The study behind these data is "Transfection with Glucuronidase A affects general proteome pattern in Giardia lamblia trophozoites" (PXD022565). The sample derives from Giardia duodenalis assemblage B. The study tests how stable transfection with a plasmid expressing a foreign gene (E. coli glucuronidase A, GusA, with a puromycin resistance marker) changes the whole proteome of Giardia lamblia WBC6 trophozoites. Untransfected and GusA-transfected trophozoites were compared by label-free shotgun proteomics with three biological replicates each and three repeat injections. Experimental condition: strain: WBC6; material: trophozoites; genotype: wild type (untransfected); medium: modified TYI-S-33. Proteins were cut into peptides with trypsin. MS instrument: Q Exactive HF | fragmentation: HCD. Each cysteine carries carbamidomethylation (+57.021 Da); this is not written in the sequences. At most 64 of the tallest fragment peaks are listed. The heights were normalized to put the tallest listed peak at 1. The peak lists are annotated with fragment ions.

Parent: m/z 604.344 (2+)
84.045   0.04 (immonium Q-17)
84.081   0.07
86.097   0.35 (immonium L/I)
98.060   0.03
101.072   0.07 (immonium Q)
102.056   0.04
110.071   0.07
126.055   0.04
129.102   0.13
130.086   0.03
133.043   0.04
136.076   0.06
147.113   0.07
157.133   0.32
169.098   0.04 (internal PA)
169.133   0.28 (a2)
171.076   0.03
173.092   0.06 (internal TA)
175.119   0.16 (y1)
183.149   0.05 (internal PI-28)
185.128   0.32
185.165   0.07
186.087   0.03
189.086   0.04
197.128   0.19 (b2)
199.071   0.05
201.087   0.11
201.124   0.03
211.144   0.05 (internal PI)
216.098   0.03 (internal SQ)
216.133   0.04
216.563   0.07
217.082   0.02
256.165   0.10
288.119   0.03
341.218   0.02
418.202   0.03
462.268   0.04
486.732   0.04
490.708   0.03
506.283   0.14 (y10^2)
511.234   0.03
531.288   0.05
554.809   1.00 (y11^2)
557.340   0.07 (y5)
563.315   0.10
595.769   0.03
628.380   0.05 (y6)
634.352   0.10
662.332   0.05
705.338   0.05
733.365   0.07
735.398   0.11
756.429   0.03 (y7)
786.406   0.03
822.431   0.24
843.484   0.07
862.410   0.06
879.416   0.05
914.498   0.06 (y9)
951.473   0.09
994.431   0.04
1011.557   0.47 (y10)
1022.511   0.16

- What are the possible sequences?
  - VPPASQAPITAR - 99%

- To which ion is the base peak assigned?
  That peak, m/z 554.809, is y11^2: the last 11 residues (PPASQAPITAR), charge 2+.

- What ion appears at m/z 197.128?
  The peak at m/z 197.128 is assigned to b2, which represents the first 2 residues (VP), charge 1+.